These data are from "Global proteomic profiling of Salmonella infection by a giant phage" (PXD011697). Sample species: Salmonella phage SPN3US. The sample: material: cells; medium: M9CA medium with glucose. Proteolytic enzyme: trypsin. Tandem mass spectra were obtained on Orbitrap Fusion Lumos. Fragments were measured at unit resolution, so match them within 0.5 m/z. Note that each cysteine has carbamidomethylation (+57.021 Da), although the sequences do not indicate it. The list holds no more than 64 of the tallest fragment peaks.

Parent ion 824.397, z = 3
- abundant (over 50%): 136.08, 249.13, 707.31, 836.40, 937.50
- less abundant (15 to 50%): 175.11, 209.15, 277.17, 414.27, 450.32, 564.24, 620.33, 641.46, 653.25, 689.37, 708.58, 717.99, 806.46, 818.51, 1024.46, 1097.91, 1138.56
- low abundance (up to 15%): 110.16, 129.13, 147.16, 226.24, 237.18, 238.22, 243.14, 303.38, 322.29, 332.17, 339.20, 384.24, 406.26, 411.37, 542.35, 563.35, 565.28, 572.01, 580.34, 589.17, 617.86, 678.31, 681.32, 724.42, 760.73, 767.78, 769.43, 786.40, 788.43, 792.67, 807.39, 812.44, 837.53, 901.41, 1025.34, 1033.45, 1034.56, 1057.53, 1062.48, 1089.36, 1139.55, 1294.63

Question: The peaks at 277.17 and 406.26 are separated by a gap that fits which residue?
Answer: With a residue mass of 129.04, glutamate (E) matches the gap of 129.09.

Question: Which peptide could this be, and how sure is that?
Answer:
  YLEENREKDGVNSTESGLQFR [0.99]

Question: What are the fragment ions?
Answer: 136.08 = Y immonium | 175.11 = y1 | 249.13 = a2 | 277.17 = b2 | 322.29 = y2 | 406.26 = b3 | 450.32 = y3 | 563.35 = y4 | 589.17 = b15+++ or b9++ | 617.86 = b10++ | 620.33 = y5 | 689.37 = y6-H2O or y18+++ | 707.31 = y6 | 724.42 = b12++ | 767.78 = b13++ | 769.43 = y14++ | 788.43 = b6-NH3 | 836.40 = y7 | 837.53 = y7 M+1 | 937.50 = y8 | 1024.46 = y9 | 1025.34 = y9 M+1 | 1033.45 = y18++ | 1034.56 = a8 | 1062.48 = b8 | 1097.91 = y19++ | 1138.56 = y10 | 1139.55 = y10 M+1 | 1294.63 = y12

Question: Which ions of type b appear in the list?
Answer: b2, b3, b8, b10, b12 and b13.